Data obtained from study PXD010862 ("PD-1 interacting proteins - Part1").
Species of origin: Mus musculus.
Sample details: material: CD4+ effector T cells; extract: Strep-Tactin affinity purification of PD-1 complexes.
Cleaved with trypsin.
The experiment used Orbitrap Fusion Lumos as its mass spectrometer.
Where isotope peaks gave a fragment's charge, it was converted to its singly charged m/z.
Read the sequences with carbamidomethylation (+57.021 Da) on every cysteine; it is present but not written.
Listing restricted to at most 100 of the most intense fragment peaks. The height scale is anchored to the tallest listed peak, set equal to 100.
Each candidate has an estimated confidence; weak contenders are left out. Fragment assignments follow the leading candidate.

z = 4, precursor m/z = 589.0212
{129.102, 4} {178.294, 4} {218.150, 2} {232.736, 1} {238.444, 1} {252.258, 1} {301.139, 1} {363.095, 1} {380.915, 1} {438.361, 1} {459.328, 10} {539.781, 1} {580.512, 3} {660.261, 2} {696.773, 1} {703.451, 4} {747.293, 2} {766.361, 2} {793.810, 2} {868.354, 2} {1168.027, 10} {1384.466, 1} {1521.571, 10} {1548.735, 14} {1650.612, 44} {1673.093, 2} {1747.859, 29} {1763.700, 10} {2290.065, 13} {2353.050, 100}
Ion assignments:
mz,ion
129.102,y1-H2O
459.328,y4
703.451,y6
1521.571,b12
1650.612,b13
1763.700,b14
2353.050,parent
Ranking:
1. SDLEM[+15.9949]QYETLQEELMALKK with a calcium ion in place of two protons (+37.947 Da); the site is not settled | 25%
Neutral mass: 2352.056 Da